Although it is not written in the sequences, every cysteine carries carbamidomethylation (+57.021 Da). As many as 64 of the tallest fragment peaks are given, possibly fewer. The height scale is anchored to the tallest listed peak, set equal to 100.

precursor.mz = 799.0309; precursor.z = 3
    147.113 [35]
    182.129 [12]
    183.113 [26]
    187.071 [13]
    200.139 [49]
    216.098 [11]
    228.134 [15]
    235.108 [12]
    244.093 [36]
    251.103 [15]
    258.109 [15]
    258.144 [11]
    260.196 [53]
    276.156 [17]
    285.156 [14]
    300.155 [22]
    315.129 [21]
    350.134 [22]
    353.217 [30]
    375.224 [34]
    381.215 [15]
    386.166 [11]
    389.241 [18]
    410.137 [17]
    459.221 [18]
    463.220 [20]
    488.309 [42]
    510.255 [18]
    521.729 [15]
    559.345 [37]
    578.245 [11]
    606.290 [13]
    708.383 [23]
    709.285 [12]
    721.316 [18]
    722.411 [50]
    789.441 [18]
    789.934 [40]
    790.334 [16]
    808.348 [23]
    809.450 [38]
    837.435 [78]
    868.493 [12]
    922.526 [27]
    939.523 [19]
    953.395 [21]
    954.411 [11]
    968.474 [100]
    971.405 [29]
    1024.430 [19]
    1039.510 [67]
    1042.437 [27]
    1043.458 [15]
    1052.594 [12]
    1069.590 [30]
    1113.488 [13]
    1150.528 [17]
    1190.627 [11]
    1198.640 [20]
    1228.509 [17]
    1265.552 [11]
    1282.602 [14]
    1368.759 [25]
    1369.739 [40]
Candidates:
- VGSSQFDSYAADQAMDYALDLK, 99%
Monoisotopic mass: 2394.0686 Da; Bond coverage: 17 of 21; From protein: Schlafen group 3-like DNA/RNA helicase domain-containing protein (Bd2676, Q6MJU2); Residues: 89-110; Species: Bdellovibrio bacteriovorus; Neutral mass: 2394.071 Da
Matched peaks:
    147.113 [35] y1
    182.129 [12] ?
    183.113 [26] ?
    187.071 [13] int AD
    200.139 [49] ?
    216.098 [11] int SQ
    228.134 [15] ?
    235.108 [12] int YA
    244.093 [36] int DQ
    251.103 [15] int SY
    258.109 [15] int AAD
    258.144 [11] ?
    260.196 [53] y2
    276.156 [17] ?
    285.156 [14] ?
    300.155 [22] int ALD
    315.129 [21] int ADQ
    350.134 [22] int FDS
    353.217 [30] ?
    375.224 [34] y3
    381.215 [15] ?
    386.166 [11] int AADQ
    389.241 [18] ?
    410.137 [17] int MDY
    459.221 [18] b5
    463.220 [20] int DYAL
    488.309 [42] y4
    510.255 [18] ?
    521.729 [15] ?
    559.345 [37] y5
    578.245 [11] ?
    606.290 [13] b6
    708.383 [23] ?
    709.285 [12] ?
    721.316 [18] b7
    722.411 [50] y6
    789.441 [18] ?
    789.934 [40] ?
    790.334 [16] b8-H2O
    808.348 [23] b8
    809.450 [38] ?
    837.435 [78] y7
    868.493 [12] ?
    922.526 [27] ?
    939.523 [19] ?
    953.395 [21] b9-H2O
    954.411 [11] ?
    968.474 [100] y8
    971.405 [29] b9
    1024.430 [19] b10-H2O
    1039.510 [67] y9
    1042.437 [27] b10
    1043.458 [15] ?
    1052.594 [12] ?
    1069.590 [30] ?
    1113.488 [13] b11
    1150.528 [17] y10-NH3
    1190.627 [11] ?
    1198.640 [20] ?
    1228.509 [17] b12
    1265.552 [11] ?
    1282.602 [14] y11
    1368.759 [25] ?
    1369.739 [40] ?

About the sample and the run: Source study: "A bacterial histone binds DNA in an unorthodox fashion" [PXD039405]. Recorded for this sample: organism: Bdellovibrio bacteriovorus; material: cells; extract: whole cell extract; method: Q Exactive, HCD, 120 min gradient. Protease used: trypsin. The experiment used HCD for fragmentation.